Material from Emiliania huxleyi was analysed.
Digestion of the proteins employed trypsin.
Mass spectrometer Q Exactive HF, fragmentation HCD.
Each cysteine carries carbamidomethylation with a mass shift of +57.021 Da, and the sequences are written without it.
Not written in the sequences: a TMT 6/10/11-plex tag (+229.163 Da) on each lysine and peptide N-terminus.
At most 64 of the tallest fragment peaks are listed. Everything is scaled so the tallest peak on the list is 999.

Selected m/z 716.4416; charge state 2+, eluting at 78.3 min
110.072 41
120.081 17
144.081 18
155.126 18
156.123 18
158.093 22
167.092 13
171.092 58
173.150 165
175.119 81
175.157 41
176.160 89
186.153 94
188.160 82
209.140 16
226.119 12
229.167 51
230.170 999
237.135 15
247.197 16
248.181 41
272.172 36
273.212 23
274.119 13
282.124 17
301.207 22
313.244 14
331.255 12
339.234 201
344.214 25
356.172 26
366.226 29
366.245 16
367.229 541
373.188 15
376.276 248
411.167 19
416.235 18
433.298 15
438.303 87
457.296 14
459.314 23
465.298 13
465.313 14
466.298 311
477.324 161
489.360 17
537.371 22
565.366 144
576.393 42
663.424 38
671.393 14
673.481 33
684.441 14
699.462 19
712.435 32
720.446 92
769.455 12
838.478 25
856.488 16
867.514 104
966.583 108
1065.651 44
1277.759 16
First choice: HVVFGSVTK - 99%
Modified residues: only the fixed ones
Bonds covered: 8 of 8
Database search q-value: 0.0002
Measured neutral mass: 1430.869 Da
Order not shown by the fragments: none
What each peak is: 376.276 (y1); 477.324 (y2); 576.393 (y3); 663.424 (y4); 720.446 (y5); 867.514 (y6); 966.583 (y7); 1065.651 (y8); 367.229 (b1); 466.298 (b2); 565.366 (b3); 712.435 (b4); 769.455 (b5); 856.488 (b6); 459.314 (y2-18); 838.478 (b6-18); 339.234 (a1); 438.303 (a2); 537.371 (a3); 684.441 (a4); 110.072 (imm(H)); 120.081 (imm(F)); 230.170 (tag ion)